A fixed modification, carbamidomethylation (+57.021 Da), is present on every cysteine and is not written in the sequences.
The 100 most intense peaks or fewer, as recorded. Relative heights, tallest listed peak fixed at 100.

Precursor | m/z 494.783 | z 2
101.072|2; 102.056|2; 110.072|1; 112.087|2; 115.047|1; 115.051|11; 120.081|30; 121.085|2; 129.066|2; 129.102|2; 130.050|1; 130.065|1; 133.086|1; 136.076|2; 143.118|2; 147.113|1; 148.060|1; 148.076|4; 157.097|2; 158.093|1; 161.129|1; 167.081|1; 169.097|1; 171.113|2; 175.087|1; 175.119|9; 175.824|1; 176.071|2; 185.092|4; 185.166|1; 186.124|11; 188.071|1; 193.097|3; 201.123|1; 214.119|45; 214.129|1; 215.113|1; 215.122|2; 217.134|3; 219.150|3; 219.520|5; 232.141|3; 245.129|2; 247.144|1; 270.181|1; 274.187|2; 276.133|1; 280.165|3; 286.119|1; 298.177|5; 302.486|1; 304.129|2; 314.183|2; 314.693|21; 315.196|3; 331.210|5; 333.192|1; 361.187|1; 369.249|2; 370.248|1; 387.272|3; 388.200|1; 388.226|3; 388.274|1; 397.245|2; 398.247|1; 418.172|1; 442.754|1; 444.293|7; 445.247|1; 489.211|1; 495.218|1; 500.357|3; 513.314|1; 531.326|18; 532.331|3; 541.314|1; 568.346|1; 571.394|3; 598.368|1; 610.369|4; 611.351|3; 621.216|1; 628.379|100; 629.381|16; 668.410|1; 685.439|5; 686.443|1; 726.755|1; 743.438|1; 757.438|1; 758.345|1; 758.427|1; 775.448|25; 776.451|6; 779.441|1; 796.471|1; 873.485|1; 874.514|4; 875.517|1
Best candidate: NVFPRS[+27.9949]LK (possible, 50%); NVFPRSLK[+27.9949] (unlikely, 35%)
The fragments leave the site open.
Species: Homo sapiens
Fragment assignments (first sequence):
628.379 y5
214.119 b2
120.081 imm F
775.448 y6
314.693 y5(2+)
531.326 y4
629.381 y5 M+1
186.124 a2
776.451 y6 M+1
874.514 y7
610.369 y5-H2O
217.134 internal FP-CO
315.196 y5(2+) M+1
611.351 y5-NH3
219.150 internal VF-CO
388.226 y6(2+)
532.331 y4 M+1
121.085 imm F M+1
215.122 b2 M+1
129.102 y1-H2O
245.129 internal FP
112.087 imm R-NH3
361.187 b3
875.517 y7 M+1
757.438 y6-H2O
333.192 a3
758.427 y6-NH3
513.314 y4-H2O
147.113 y1
247.144 internal VF

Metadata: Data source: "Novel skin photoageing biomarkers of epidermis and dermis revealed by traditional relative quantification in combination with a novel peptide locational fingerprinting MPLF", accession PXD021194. The biological material was derived from Homo sapiens. Sample details: material: skin epidermis. Proteins were cut into peptides with trypsin. Fragmentation: HCD; instrument: Q Exactive.